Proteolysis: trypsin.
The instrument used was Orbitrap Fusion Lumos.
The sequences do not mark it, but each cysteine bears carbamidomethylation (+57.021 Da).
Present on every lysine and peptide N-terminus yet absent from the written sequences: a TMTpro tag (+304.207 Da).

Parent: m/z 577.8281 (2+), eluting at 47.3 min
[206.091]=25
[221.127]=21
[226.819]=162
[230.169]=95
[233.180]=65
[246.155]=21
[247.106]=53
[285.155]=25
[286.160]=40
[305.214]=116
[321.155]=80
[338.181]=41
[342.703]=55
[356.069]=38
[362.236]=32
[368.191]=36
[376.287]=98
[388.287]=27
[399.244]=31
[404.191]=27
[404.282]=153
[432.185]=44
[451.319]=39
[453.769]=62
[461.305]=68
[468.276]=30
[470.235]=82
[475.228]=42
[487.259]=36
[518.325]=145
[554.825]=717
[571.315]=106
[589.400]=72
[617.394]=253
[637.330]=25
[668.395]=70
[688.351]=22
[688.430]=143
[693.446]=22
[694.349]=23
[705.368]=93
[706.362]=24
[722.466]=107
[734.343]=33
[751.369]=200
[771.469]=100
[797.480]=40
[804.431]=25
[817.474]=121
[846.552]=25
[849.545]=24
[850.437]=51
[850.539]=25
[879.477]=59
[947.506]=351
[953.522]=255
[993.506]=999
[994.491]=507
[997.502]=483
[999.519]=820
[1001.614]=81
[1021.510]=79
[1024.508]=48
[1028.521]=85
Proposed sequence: VGGVAT(fo)YR, 90%
Modified residues: formylation on T6 | Chemical formula: C45[13C]7H84N12[15N]2O15 | Precursor error: +0.0 ppm | Backbone bonds with an ion: 6 of 7 | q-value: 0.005 | Neutral mass: 1153.642 Da
Identified fragments: [(305.214, "cleaved tag"), (321.155, "y(2)-NH3"), (338.181, "y(2)"), (376.287, "a(1)"), (404.282, "b(1)"), (461.305, "b(2)"), (518.325, "b(3)"), (589.400, "a(4)"), (617.394, "b(4)"), (637.330, "y(5)"), (688.430, "b(5)"), (694.349, "y(6)"), (734.343, "y(7)-NH3"), (751.369, "y(7)"), (817.474, "b(6)")]